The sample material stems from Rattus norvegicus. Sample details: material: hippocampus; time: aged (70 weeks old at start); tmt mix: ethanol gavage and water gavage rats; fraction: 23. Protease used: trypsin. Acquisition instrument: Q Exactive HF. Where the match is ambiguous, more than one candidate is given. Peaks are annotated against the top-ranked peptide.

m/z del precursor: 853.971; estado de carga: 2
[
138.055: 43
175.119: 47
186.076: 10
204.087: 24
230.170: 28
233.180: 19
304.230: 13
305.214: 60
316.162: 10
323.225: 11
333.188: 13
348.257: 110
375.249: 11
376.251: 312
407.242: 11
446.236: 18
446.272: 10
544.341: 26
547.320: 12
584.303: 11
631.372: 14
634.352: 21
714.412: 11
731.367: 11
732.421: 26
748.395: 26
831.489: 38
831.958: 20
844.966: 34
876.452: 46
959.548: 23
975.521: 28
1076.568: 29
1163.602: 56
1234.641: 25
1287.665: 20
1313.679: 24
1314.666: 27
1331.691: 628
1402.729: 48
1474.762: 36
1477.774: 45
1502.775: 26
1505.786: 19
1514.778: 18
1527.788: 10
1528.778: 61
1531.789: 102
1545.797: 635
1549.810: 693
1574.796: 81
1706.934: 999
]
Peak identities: y1 at 175.119 | y3 at 333.188 | y4 at 446.272 | y5 at 547.320 | y6 at 634.352 | y7 at 748.395 | y8 at 876.452 | y9 at 975.521 | y10 at 1076.568 | y11 at 1163.602 | y12 at 1234.641 | y13 at 1331.691 | b1 at 376.251 | b3 at 544.341 | b4 at 631.372 | b5 at 732.421 | b6 at 831.489 | b7 at 959.548 | y3-NH3 at 316.162 | y7-NH3 at 731.367 | y13-H2O at 1313.679 | y13-NH3 at 1314.666 | b5-H2O at 714.412 | a1 at 348.257 | precursor-H2O++ at 844.966 | precursor at 1706.934 | internal PASTVQ at 584.303 | whole tag at 305.214
Rank 1: [TMTpro]-APASTVQNSTISAR
Match probability: 0.99
PTMs: a TMTpro tag on the N-terminus
Formula: C65[13C]7H124N20[15N]2O25
Calculated mass: 1705.9284 Da
Share of listed intensity explained: 57%
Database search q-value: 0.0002
Residues the ladder does not order: S12-A13